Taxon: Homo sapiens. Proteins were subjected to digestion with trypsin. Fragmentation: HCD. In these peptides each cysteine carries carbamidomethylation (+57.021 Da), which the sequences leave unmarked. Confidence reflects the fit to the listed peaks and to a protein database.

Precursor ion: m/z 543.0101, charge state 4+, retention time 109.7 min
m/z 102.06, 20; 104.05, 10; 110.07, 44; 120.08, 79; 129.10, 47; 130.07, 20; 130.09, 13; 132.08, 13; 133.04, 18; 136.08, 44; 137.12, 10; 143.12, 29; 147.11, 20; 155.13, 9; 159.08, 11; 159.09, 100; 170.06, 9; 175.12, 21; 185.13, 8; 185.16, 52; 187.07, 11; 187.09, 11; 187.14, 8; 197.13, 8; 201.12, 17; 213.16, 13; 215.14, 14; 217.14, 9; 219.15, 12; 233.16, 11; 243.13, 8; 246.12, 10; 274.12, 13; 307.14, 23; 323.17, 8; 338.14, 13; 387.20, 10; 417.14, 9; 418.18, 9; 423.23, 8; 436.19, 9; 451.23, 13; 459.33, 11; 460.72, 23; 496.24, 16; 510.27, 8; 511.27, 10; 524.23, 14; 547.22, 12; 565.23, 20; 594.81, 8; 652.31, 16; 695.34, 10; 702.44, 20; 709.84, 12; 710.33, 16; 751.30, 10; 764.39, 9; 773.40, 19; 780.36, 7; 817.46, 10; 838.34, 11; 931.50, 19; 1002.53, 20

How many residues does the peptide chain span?
20 amino acid residues.

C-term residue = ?
K (lysine).

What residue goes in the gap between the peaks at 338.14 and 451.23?
gap=113.09; residue=leucine or isoleucine (L/I); residue mass=113.08

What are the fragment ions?
m/z 147.11: y1+ +K
m/z 307.14: y2+ +C
m/z 436.19: y3+ +E
m/z 565.23: y4+ +E
m/z 751.30: y5+ +W
m/z 838.34: y6+ +S
m/z 338.14: b3+ +EAH
m/z 451.23: b4+ +L
m/z 323.17: b6++ +PP
m/z 773.40: b8+ +GA
m/z 387.20: b8++
m/z 460.72: b9++ +M[Oxidation]
m/z 496.24: b10++ +A
m/z 129.10: y1-H2O+
m/z 130.09: y1-NH3+
m/z 418.18: y3-H2O+
m/z 547.22: y4-H2O+
m/z 102.06: a1+
m/z 423.23: a4+
m/z 104.05: M immonium
m/z 110.07: H immonium
m/z 133.04: C(cam) immonium
m/z 159.09: W immonium

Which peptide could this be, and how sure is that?
EAHLPPGAM[Oxidation]AAVGLSWEECK
Estimated confidence: secure

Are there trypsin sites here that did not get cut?
No missed cleavages.